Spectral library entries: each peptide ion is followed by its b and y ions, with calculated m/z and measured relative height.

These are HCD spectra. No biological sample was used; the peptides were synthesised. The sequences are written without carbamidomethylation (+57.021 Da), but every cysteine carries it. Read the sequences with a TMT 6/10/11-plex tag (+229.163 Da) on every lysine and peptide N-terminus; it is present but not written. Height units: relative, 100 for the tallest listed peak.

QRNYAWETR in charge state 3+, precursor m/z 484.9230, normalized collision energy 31
{175.119, 27} = y1,{257.669, 13} = b2^2+,{276.167, 73} = y2,
{314.690, 7} = b3^2+,{405.209, 7} = y3,{431.740, 13} = b5^2+,
{524.780, 20} = b6^2+,{589.301, 100} = b7^2+,{591.289, 27} = y4,
{639.825, 13} = b8^2+,{662.326, 13} = y5

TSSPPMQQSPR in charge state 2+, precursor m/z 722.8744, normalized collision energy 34
{175.119, 15} = y1,{272.172, 38} = y2,{331.218, 50} = b1,
{359.204, 10} = y3,{418.250, 41} = b2,{470.737, 15} = y8^2+,
{487.262, 22} = y4,{505.282, 100} = b3,{615.321, 7} = y5,
{699.387, 3} = b5,{746.361, 3} = y6,{830.428, 21} = b6,
{843.414, 19} = y7,{940.467, 93} = y8,{958.487, 20} = b7,
{1027.499, 25} = y9,{1086.545, 16} = b8,{1114.531, 37} = y10,
{1173.577, 16} = b9

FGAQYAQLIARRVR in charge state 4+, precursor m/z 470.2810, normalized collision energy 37
{175.119, 11} = y1,{274.187, 3} = y2,{329.217, 2} = y5^2+,
{337.889, 4} = y8^3+,{361.568, 11} = y9^3+,{377.239, 19} = b1,
{385.759, 9} = y6^2+,{415.923, 11} = y10^3+,{430.288, 2} = y3,
{434.260, 77} = b2,{442.301, 23} = y7^2+,{505.297, 100} = b3,
{506.330, 56} = y8^2+,{535.646, 2} = b12^3+,{541.849, 85} = y9^2+,
{623.381, 66} = y10^2+,{633.356, 70} = b4,{687.410, 8} = y11^2+,
{796.419, 7} = b5,{867.456, 2} = b6